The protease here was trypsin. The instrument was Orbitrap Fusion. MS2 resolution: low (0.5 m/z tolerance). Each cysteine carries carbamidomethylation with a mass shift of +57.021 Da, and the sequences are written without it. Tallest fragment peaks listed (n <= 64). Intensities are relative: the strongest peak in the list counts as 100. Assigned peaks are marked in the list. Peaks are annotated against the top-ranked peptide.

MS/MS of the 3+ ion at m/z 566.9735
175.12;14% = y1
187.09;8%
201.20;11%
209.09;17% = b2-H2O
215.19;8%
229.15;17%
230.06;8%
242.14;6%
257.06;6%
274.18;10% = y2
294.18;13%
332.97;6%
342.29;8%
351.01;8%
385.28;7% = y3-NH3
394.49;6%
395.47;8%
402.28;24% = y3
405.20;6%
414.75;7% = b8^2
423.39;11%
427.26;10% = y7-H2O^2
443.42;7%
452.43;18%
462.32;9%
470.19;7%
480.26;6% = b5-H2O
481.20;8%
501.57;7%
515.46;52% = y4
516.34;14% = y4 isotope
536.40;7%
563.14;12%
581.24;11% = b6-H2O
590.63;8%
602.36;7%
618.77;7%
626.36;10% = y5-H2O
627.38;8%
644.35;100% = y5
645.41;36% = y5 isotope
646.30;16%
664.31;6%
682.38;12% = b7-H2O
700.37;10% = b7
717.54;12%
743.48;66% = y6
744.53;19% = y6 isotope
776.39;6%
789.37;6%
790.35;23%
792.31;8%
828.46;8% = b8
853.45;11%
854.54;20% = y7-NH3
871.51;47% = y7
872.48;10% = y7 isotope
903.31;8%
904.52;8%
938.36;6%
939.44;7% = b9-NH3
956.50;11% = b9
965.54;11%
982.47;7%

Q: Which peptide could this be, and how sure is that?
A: EPLTGTTQQVEIQVR (confident)

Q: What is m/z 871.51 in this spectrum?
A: m/z 871.51 is due to y7, that is, the last 7 residues (QVEIQVR), charge 1+.

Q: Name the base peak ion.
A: The peak at m/z 644.35 is y5: the last 5 residues (EIQVR), charge 1+.